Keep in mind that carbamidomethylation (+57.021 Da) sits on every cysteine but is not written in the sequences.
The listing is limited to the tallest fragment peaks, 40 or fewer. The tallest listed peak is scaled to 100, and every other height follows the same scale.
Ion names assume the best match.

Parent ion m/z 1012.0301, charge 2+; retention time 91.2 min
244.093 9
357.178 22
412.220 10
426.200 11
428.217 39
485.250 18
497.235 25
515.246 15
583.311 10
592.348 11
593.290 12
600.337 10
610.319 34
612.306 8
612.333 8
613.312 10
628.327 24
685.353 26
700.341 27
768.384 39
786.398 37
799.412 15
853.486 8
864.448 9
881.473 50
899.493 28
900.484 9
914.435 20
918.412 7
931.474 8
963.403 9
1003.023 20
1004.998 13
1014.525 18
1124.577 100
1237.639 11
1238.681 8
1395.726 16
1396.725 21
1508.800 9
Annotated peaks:
485.25: y3 +FYR
613.31: y4 +Q
700.34: y5 +S
799.41: y6 +V
914.44: y7 +D
1124.58: y9 +PI
1237.64: y10 +L
1395.73: y12 +GT
1508.80: y13 +L
244.09: b2 +NE
357.18: b3 +L
428.22: b4 +A
515.25: b5 +S
628.33: b6 +L
685.35: b7 +G
786.40: b8 +T
899.49: b9 +L
497.24: b5-H2O
610.32: b6-H2O
768.38: b8-H2O
881.47: b9-H2O
600.34: a6
1003.02: p-H2O++
1396.73: y12 isotope
Plausible peptides: {"NELASLGTLPIDVSQFYR": 0.99}
Elemental formula: C91H143N23O29 | Calculated mass: 2022.0422 Da | Error: +1.7 ppm | Matched intensity: 80% | Backbone bonds with an ion: 13 of 17 | Order not fixed by the main ion series: N1-E2, P10-I11, F16-R18

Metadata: This one is from Adineta vaga. Conditions of this sample: material: whole animal soluble protein extract. Peptides were produced with trypsin as the protease. These spectra were measured on timsTOF Pro.